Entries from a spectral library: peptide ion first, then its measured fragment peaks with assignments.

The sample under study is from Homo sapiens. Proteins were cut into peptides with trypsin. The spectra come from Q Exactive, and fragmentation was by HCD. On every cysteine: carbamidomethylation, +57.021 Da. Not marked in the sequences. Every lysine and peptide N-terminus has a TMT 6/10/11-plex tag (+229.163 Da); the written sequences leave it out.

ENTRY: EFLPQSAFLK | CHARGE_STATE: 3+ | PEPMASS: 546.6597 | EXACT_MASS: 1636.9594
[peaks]
> {120.081, 18%} immonium F
> {173.150, 1%}
> {191.118, 3%}
> {198.087, 2%}
> {198.124, 2%} int. PQ-CO
> {226.118, 12%} int. PQ
> {230.170, 15%} tag ion
> {233.165, 4%}
> {248.180, 3%}
> {278.113, 4%}
> {295.140, 24%} int. PQS-H2O
> {296.123, 2%}
> {313.150, 3%} int. PQS
> {331.218, 3%} a1
> {358.711, 2%}
> {359.212, 19%} b1
> {375.272, 1%}
> {376.275, 44%} y1
> {457.252, 3%}
> {466.258, 1%}
> {478.286, 9%} a2
> {489.359, 38%} y2
> {505.278, 2%}
> {506.281, 57%} b2
> {590.366, 1%}
> {591.370, 16%} a3
> {618.362, 3%}
> {619.365, 100%} b3
> {636.427, 26%} y3
> {707.464, 7%} y4
> {716.417, 1%} b4
> {733.446, 2%}
> {794.497, 10%} y5
> {816.482, 2%} a5
> {844.477, 4%} b5
> {905.527, 1%} y6-NH3
> {913.494, 5%} b6-H2O
> {931.508, 2%} b6
> {1002.534, 1%}
Reliability: 99%

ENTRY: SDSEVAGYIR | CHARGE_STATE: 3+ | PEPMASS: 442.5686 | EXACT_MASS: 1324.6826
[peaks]
> {120.081, 7%}
> {133.043, 2%}
> {136.076, 28%} immonium Y
> {141.102, 2%}
> {153.066, 2%}
> {156.113, 5%}
> {158.092, 7%} y1-NH3
> {175.119, 36%} y1
> {176.160, 2%}
> {186.124, 11%}
> {193.097, 8%} int. GY-CO
> {216.644, 2%}
> {221.092, 6%} int. GY
> {227.048, 5%}
> {228.134, 5%} int. VAG
> {230.170, 47%} tag ion
> {244.075, 8%}
> {248.180, 25%}
> {249.160, 5%}
> {271.176, 15%} y2-NH3
> {287.192, 3%}
> {288.203, 9%} y2
> {292.129, 15%} int. AGY
> {317.202, 7%} b1
> {331.218, 15%}
> {338.182, 2%}
> {343.254, 7%}
> {348.697, 2%}
> {357.211, 7%}
> {365.240, 4%}
> {376.275, 36%}
> {385.197, 2%}
> {416.233, 2%}
> {432.229, 38%} b2
> {432.265, 13%}
> {447.311, 11%}
> {451.267, 10%} y3
> {456.337, 4%}
> {457.296, 2%}
> {459.312, 3%}
> {460.260, 66%}
> {491.264, 13%} a3
> {492.297, 5%}
> {501.250, 15%} b3-H2O
> {505.318, 8%}
> {508.288, 64%} y4
> {519.261, 35%} b3
> {527.302, 11%}
> {544.329, 2%}
> {545.350, 8%}
> {561.356, 7%}
> {573.344, 27%}
> {579.324, 62%} y5
> {602.299, 2%}
> {620.308, 44%} a4
> {627.368, 5%}
> {630.292, 6%} b4-H2O
> {648.303, 100%} b4
> {678.392, 10%} y6
> {684.447, 8%}
> {686.426, 2%}
> {713.417, 5%}
> {719.377, 4%} a5
> {747.371, 10%} b5
Reliability: 99%

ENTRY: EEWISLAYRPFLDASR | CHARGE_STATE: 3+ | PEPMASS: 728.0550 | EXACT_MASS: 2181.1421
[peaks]
> {120.081, 42%} immonium F
> {136.076, 23%} immonium Y
> {158.092, 14%} y1-NH3
> {159.092, 16%} immonium W
> {173.128, 12%} int. IS-CO
> {175.119, 35%} y1
> {201.123, 11%} int. IS
> {207.113, 11%}
> {210.087, 9%}
> {217.134, 8%}
> {226.119, 12%}
> {230.170, 64%} tag ion
> {245.126, 10%} y2-NH3
> {248.181, 17%}
> {331.217, 12%} a1
> {333.188, 75%} y3
> {359.213, 12%} b1
> {376.276, 53%}
> {393.731, 19%}
> {415.250, 8%}
> {444.266, 10%}
> {448.215, 8%} y4
> {450.275, 14%}
> {460.260, 9%} a2
> {463.308, 30%}
> {488.256, 31%} b2
> {514.319, 20%}
> {554.813, 8%}
> {557.350, 16%}
> {560.324, 12%}
> {574.303, 54%}
> {577.351, 56%}
> {627.403, 38%}
> {646.341, 9%} a3
> {670.436, 13%}
> {674.334, 43%} b3
> {687.388, 60%}
> {690.434, 20%}
> {708.367, 8%} y6
> {709.375, 8%}
> {760.443, 8%}
> {777.467, 43%}
> {786.456, 100%}
> {788.406, 7%}
> {805.420, 46%} y7
> {811.426, 8%} b11++
> {847.954, 9%} y14++
> {852.515, 10%}
> {856.441, 20%} b5-H2O
> {874.452, 23%} b5
> {890.550, 13%}
> {899.540, 26%}
> {912.476, 12%} y15++
> {925.488, 40%} b13++
> {956.563, 15%}
> {969.523, 9%} b6-H2O
> {987.532, 8%} b6
> {1013.015, 22%}
> {1058.571, 12%} b7
> {1063.567, 8%}
> {1107.557, 11%} y9-NH3
> {1126.627, 15%}
> {1178.595, 10%} y10-NH3
> {1378.702, 8%} y12-NH3
Reliability: 99%

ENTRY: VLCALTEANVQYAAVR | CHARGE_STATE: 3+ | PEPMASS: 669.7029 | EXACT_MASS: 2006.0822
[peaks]
> {120.081, 16%}
> {136.076, 98%} immonium Y
> {159.092, 23%}
> {175.119, 33%} y1
> {184.097, 12%}
> {197.129, 9%}
> {229.119, 8%}
> {230.171, 51%} tag ion
> {231.098, 13%} int. TE
> {237.135, 9%}
> {247.129, 17%}
> {248.107, 14%}
> {248.181, 19%}
> {252.109, 28%}
> {260.107, 12%}
> {272.125, 9%}
> {291.695, 11%}
> {301.244, 12%} a1
> {316.674, 9%}
> {325.187, 15%}
> {329.239, 16%} b1
> {330.671, 10%}
> {345.226, 9%} y3
> {349.244, 9%}
> {366.178, 10%}
> {376.276, 18%}
> {377.239, 21%}
> {416.262, 17%} y4
> {435.260, 18%}
> {442.323, 27%} b2
> {444.265, 18%}
> {463.285, 13%}
> {480.222, 8%}
> {487.309, 11%}
> {491.282, 93%}
> {499.781, 11%}
> {511.345, 25%}
> {569.269, 22%}
> {574.360, 8%} a3
> {579.326, 30%} y5
> {582.382, 9%}
> {600.392, 10%}
> {602.355, 51%} b3
> {625.828, 14%}
> {645.396, 16%} a4
> {649.367, 67%}
> {673.391, 100%} b4
> {677.362, 95%}
> {690.360, 12%} y6-NH3
> {707.386, 44%} y6
> {714.436, 29%}
> {784.477, 11%}
> {786.478, 36%} b5
> {806.453, 19%} y7
> {812.431, 19%}
> {840.427, 40%}
> {869.512, 16%} b6-H2O
> {887.525, 11%} b6
> {920.497, 24%} y8
> {991.535, 19%} y9
> {1016.564, 9%} b7
> {1111.540, 8%}
> {1120.578, 9%} y10
> {1221.625, 14%} y11
Reliability: 99%